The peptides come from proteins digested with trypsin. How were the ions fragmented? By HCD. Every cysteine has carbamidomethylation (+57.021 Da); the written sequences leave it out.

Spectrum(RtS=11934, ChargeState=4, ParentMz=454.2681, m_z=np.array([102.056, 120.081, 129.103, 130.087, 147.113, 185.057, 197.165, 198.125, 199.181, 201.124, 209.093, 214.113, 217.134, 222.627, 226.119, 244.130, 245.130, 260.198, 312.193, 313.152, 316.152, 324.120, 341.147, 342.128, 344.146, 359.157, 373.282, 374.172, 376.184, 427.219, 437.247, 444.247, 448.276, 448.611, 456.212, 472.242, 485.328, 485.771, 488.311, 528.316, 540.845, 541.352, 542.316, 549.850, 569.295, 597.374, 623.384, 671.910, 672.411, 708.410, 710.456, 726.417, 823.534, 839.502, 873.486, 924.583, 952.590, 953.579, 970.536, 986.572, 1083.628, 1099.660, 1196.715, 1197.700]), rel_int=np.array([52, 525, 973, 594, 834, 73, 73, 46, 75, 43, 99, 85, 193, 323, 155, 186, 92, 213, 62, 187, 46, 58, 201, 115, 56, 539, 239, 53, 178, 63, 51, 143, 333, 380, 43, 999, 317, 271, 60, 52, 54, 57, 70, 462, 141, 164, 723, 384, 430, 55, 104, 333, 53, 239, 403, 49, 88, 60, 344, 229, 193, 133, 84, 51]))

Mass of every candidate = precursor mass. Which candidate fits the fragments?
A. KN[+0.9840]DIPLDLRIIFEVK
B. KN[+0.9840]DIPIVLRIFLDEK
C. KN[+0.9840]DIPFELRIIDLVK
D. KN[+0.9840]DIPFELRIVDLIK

D: KN[+0.9840]DIPFELRIVDLIK. Matched b and y fragment ions: 8 for A, 8 for B, 10 for C and 13 for D.

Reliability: 99%
Fragment assignments:
- imm. E, 102.056
- imm. F, 120.081
- y1-H2O, 129.103
- y1-NH3, 130.087
- y1, 147.113
- int. PF-CO, 217.134
- b2-H2O, 226.119
- b2, 244.130
- int. PF, 245.130
- y2, 260.198
- b3-H2O, 341.147
- b3-NH3, 342.128
- int. N[+0.9840]DI, 344.146
- b3, 359.157
- y3, 373.282
- int. PFE, 374.172
- a4, 444.247
- y11³⁺, 448.276
- y11³⁺ iso1, 448.611
- b4, 472.242
- y8²⁺, 485.328
- y4, 488.311
- y9-H2O²⁺, 540.845
- y9-H2O²⁺ iso1, 541.352
- y9²⁺, 549.850
- b5, 569.295
- y10²⁺, 623.384
- y11²⁺, 671.910
- y11²⁺ iso1, 672.411